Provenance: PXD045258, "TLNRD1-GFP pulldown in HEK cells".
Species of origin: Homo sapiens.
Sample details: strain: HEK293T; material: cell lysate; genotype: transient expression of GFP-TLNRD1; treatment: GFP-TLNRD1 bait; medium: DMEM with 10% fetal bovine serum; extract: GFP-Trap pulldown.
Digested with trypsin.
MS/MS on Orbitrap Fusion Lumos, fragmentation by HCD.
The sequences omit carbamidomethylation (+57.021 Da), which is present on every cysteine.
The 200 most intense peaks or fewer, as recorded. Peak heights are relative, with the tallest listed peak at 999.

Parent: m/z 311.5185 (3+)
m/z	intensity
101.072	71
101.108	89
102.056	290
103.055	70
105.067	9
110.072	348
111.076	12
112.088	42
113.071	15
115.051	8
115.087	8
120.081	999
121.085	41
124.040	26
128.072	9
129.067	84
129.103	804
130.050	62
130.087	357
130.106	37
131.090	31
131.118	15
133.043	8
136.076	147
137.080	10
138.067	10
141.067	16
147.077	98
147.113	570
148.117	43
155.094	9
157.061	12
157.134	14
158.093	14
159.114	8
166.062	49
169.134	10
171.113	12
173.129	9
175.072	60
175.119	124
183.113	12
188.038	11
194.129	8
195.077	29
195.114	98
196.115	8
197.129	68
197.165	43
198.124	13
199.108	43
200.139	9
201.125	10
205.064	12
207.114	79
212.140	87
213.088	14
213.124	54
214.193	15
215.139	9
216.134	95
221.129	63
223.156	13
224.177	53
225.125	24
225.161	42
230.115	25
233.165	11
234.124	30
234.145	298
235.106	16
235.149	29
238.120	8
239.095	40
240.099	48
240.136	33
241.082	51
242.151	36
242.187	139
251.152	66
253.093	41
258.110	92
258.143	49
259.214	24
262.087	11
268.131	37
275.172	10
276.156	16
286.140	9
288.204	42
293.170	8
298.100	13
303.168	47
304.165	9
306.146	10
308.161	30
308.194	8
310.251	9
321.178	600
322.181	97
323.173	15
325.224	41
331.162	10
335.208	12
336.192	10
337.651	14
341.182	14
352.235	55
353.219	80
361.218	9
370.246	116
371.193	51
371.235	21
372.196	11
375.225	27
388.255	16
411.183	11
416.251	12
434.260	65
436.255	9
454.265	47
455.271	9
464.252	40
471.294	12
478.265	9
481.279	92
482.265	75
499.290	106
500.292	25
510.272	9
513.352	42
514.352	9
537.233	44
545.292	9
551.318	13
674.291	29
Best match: KLQELSSK
Certainty: secure
Runners-up: nothing close
Mods: none
Chemical formula: C40H73N11O14
Bonds covered: 6 of 7
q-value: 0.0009
Taxon: Homo sapiens
Observed mass: 931.534 Da
Assignments: 101.072 -> immonium Q; 101.108 -> a1; 102.056 -> immonium E; 129.103 -> y1-H2O; 130.087 -> y1-NH3; 130.106 -> y1-H2O isotope; 131.090 -> y1-NH3 isotope; 147.113 -> y1; 148.117 -> y1 isotope; 214.193 -> a2; 216.134 -> y2-H2O; 224.177 -> b2-H2O; 225.161 -> b2-NH3; 234.145 -> y2; 235.149 -> y2 isotope; 242.187 -> b2; 303.168 -> y3-H2O; 321.178 -> y3; 322.181 -> y3 isotope; 352.235 -> b3-H2O; 353.219 -> b3-NH3; 370.246 -> b3; 371.193 -> internal LQE; 372.196 -> internal LQE isotope; 416.251 -> y4-H2O; 434.260 -> y4; 471.294 -> a4; 481.279 -> b4-H2O; 482.265 -> b4-NH3; 499.290 -> b4; 500.292 -> b4 isotope; 545.292 -> y5-H2O